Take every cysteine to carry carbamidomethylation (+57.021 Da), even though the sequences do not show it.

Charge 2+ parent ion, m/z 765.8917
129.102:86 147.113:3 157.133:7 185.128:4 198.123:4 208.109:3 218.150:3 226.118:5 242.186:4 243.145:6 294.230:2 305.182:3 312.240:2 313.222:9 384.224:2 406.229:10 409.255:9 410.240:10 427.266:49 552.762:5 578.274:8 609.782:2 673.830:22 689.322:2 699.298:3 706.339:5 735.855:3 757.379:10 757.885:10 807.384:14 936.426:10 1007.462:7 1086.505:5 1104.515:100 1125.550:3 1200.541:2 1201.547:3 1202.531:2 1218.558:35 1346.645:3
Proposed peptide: ALKNPAETQGDTSAK, firm
Mods: none | Formula: C63H107N19O25 | Monoisotopic mass: 1529.7686 Da | Precursor mass error: +0.2 ppm | Observed mass: 1529.769 Da | Order not fixed by the main ion series: A1-L2, G10-D11
Fragment assignments: y(1) 147.113, y(2) 218.150, y(3) 305.182, y(4) 406.229, y(6) 578.274, y(7) 706.339, y(8) 807.384, y(9) 936.426, y(10) 1007.462, y(11) 1104.515, y(11)^2 552.762, y(12) 1218.558, y(12)^2 609.782, y(13) 1346.645, y(13)^2 673.830, b(2) 185.128, b(3) 313.222, b(4) 427.266, b(11) 1125.550, y(1)-H2O 129.102, y(11)-H2O 1086.505, y(12)-H2O 1200.541, b(4)-H2O 409.255, b(4)-NH3 410.240, a(2) 157.133, precursor-NH3^2 757.379, internal-LK 242.186, internal-KN 243.145, precursor-NH3^2 M+1 757.885, y(12)-H2O M+1 1201.547

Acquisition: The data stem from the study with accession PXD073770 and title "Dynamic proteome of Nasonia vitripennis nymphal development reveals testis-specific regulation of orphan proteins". The sample was obtained from Nasonia vitripennis. Proteins were proteolysed with trypsin. The instrument used was Q Exactive HF.